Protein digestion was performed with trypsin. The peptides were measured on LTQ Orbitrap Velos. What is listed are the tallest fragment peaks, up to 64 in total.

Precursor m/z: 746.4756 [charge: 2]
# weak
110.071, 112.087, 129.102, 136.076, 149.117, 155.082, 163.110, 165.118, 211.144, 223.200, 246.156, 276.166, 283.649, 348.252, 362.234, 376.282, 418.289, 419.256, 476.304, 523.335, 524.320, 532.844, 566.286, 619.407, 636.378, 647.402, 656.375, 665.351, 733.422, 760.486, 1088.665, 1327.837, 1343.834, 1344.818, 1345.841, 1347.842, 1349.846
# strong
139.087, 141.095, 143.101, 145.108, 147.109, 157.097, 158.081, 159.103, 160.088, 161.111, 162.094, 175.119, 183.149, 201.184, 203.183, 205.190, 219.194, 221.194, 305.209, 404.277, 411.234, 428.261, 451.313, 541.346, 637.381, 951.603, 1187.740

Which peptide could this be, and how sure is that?
(+304.21)-VK(+304.21)DLPGVR
Probability correct: 0.99
Not ruled out: none found

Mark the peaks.
541.346,y5
175.119,y1
428.261,y4
404.277,b1
951.603,b3
411.234,y4-NH3
305.209,whole tag
1088.665,y7
112.087,Imm-R-NH3
532.844,b4^2
656.375,y6
376.282,a1
524.320,y5-NH3

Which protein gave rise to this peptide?
Small ribosomal subunit protein uS12c (rps12, A0T0K4), residues 87 to 94.

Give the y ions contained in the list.
y1, y4, y5, y6 and y7.